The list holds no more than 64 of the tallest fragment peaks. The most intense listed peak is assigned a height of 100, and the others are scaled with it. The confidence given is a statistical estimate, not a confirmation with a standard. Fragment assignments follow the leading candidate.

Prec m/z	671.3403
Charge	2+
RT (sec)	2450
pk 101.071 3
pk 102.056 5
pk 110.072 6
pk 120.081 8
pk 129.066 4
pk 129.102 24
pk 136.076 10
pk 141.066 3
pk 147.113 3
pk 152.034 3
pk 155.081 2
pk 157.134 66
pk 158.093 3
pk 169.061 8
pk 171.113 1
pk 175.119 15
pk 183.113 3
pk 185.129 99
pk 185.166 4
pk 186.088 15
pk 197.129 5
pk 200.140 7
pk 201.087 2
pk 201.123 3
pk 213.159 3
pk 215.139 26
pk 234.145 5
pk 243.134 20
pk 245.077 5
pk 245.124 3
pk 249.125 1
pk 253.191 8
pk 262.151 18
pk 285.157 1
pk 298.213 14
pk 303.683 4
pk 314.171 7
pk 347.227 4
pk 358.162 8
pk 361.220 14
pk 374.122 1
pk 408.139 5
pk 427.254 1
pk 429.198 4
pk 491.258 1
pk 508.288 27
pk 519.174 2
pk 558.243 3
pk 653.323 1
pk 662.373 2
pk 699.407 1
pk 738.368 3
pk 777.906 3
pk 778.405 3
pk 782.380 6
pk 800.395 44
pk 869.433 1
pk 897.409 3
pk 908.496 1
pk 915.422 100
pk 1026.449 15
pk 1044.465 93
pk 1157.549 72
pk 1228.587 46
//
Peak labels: 102.056 is Imm-E, 120.081 is Imm-F, 136.076 is Imm-Y, 157.134 is a2, 158.093 is y1-NH3, 175.119 is y1, 185.129 is b2, 215.139 is int. LE-CO, 243.134 is int. LE, 245.077 is int. ED, 245.124 is y2-NH3, 262.151 is y2, 298.213 is b3, 314.171 is int. ALE, 358.162 is int. LED, 361.220 is y3, 374.122 is int. EDE, 408.139 is int. DEY, 427.254 is b4, 429.198 is int. ALED, 491.258 is y4-NH3, 508.288 is y4, 782.380 is y6-H2O, 800.395 is y6, 897.409 is y7-H2O, 915.422 is y7, 1026.449 is y8-H2O, 1044.465 is y8, 1157.549 is y9, 1228.587 is y10
Sequences that fit:
  IALEDEYFVSR | 0.99
Formula: C61H92N14O20
Theoretical neutral mass: 1340.6612 Da
Backbone bonds with an ion: 9 of 10
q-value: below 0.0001
Measured neutral mass: 1340.666 Da

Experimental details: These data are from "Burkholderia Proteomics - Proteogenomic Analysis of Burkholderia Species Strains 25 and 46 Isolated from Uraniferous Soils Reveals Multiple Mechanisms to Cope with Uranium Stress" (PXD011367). organism=Burkholderia sp. H5.7(2011). Recorded for this sample: strain: SRS-46; genome: SAMN08567954; material: cells; treatment: untreated (no uranium); dose: 0 µM uranium; time: 1 day; medium: 4 M medium with 0.04% yeast extract. Proteolysis was carried out with trypsin. Spectra were acquired on Q Exactive.